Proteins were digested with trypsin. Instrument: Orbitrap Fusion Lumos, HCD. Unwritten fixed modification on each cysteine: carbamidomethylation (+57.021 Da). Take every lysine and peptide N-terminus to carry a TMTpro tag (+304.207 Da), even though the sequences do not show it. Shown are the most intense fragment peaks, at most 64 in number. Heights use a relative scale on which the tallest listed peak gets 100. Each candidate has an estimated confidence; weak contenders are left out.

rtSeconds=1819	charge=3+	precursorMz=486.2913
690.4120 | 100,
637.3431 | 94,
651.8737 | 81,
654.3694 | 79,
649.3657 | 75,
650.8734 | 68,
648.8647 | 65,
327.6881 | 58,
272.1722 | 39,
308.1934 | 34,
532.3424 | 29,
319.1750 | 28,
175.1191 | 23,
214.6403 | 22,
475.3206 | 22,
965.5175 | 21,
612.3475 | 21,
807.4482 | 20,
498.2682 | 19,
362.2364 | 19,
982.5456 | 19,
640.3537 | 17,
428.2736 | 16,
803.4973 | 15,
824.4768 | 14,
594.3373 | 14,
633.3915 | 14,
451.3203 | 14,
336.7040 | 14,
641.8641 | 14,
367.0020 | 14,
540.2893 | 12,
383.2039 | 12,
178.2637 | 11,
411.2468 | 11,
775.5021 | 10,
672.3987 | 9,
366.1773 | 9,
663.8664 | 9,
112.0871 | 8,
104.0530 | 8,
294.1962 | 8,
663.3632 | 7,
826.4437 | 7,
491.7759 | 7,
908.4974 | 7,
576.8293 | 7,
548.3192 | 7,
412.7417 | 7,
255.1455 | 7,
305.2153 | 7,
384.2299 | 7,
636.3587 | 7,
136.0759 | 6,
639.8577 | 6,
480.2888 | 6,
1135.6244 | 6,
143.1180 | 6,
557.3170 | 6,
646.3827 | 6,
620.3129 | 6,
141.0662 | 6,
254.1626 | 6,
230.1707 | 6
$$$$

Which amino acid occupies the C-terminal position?
R = arginine.

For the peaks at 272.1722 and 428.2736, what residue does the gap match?
The interval measures 156.1014 and matches arginine (R), residue mass 156.1011.

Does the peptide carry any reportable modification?
No, none.

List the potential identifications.
GLGTGLPERPR
ID confidence: 99%
Other contenders: -

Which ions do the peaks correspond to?
690.4120	b5
637.3431	y5-NH3
654.3694	y5
327.6881	y5++
272.1722	y2
532.3424	b3
319.1750	y5-NH3++
175.1191	y1
214.6403	y3++
475.3206	b2
965.5175	y9-NH3
807.4482	y7-NH3
362.2364	b1
982.5456	y9
428.2736	y3
803.4973	b6
824.4768	y7
633.3915	b4
540.2893	y4-NH3
383.2039	internal-PER
411.2468	y3-NH3
775.5021	a6
672.3987	b5-H2O
112.0871	imm(R-NH3)
491.7759	y9++
908.4974	y8-NH3
548.3192	y10++
412.7417	y7++
255.1455	y2-NH3
305.2153	whole tag
384.2299	y6++
636.3587	y5-H2O
480.2888	parent-H2O+++
557.3170	y4
254.1626	y2-H2O

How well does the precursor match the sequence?
Theoretical m/z = 486.2900, thus error = +2.6 ppm.

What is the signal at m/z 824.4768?
At m/z 824.4768 the ion is y7, which denotes the last 7 residues (GLPERPR), charge 1+.